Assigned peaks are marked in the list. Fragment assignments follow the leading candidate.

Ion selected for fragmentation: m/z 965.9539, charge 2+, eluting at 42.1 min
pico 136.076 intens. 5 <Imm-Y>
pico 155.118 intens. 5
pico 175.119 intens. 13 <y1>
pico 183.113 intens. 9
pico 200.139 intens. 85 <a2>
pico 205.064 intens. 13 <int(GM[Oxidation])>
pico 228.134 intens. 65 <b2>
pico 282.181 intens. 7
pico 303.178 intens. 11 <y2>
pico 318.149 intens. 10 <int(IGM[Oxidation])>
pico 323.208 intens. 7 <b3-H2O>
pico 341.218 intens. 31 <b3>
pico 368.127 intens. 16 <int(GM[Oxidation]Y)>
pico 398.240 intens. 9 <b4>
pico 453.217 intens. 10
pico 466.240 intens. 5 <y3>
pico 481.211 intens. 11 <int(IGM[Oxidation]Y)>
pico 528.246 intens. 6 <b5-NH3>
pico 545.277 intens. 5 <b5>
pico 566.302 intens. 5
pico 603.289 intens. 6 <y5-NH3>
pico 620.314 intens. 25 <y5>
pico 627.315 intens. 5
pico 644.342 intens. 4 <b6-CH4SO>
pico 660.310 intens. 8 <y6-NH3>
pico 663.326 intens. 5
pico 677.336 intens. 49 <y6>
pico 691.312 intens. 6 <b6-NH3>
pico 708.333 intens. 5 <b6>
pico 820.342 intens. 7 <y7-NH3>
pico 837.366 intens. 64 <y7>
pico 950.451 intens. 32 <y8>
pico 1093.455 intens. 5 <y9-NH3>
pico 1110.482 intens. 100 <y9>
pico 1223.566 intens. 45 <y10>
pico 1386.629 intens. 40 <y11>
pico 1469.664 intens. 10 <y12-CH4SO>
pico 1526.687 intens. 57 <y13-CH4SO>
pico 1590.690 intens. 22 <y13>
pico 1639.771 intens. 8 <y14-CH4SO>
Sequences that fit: {"NLIGM[Oxidation]YIC[Carbamidomethyl]IC[Carbamidomethyl]GPGYQR": "confident, 99%"}
Molecular formula: C83H131N23O24S3 | Monoisotopic mass: 1929.8899 Da | Error: +1.7 ppm | Intensity explained: 94% | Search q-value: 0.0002 | Precursor neutral mass: 1929.893 Da

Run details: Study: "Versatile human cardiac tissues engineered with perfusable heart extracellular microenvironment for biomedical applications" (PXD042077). Source organism: Sus scrofa domesticus. Experimental condition: material: decellularized heart extracellular matrix hydrogel. Proteolysis: trypsin. The instrument in this experiment was Q Exactive HF; ions were fragmented by HCD.